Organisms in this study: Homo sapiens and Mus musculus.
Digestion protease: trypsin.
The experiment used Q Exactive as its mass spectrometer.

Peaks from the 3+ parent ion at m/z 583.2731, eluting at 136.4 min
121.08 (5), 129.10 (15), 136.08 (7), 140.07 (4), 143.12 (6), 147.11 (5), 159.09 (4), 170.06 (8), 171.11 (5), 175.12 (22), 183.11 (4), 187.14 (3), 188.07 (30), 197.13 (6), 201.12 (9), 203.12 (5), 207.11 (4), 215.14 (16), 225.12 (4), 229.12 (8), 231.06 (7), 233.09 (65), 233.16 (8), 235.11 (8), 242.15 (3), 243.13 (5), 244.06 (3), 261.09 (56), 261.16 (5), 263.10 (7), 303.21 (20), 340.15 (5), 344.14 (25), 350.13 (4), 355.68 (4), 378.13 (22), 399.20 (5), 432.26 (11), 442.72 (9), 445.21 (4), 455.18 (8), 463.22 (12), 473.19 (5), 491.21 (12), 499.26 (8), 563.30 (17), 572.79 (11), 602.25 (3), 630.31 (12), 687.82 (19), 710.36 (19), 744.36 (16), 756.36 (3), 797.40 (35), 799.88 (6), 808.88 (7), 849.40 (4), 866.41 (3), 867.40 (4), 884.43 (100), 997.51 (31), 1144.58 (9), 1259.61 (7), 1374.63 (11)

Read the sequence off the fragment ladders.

Precursor: m/z 583.2731; charge: 3+; neutral mass: 1746.797 Da.

y ladder, read from the C-terminal end, beginning with water plus a proton (19.018):
y1 175.12: +156.10 = R
y2 303.21: +128.09 = K
y3 432.26: +129.05 = E
y4 563.30: +131.04 = M
y5 710.36: +147.06 = F
y6 797.40: +87.04 = S
y7 884.43: +87.03 = S
y8 997.51: +113.08 = L/I
y9 1144.58: +147.07 = F
y10 1259.61: +115.03 = D
y11 1374.63: +115.02 = D
What remains between the final y ion and the whole peptide (MH+)? 373.17 = an unread stretch

The steps fix [373.17 Da]DDFLSSFMEKR, where a mass stands for residues that they leave open. Any L could be I.

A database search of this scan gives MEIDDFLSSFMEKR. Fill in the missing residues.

373.17 = MEI (calculated 373.167)
The peptide's calculated mass is 1746.796 Da.

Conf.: 99%
Ions assigned:
175.12,y1
183.11,internal-LS-18
201.12,internal-LS
207.11,internal-SF-28
215.14,internal-EI-28
225.12,internal-EI-18
229.12,internal-ID
231.06,internal-DD
233.09,a2
233.16,internal-FL-28
235.11,internal-SF
243.13,internal-EI
261.09,b2
261.16,internal-FL
263.10,internal-DF
303.21,y2
344.14,internal-IDD
355.68,y5^2
378.13,internal-DDF
399.20,y6^2
432.26,y3
442.72,y7^2
463.22,internal-DFLS
473.19,internal-EIDD
491.21,internal-IDDF
499.26,y8^2
563.30,y4
572.79,y9^2
630.31,y10^2
687.82,y11^2
710.36,y5
744.36,y12^2
797.40,y6
799.88,y13-18^2
808.88,y13^2
866.41,y7-18
867.40,y7-17
884.43,y7
997.51,y8
1144.58,y9
1259.61,y10
1374.63,y11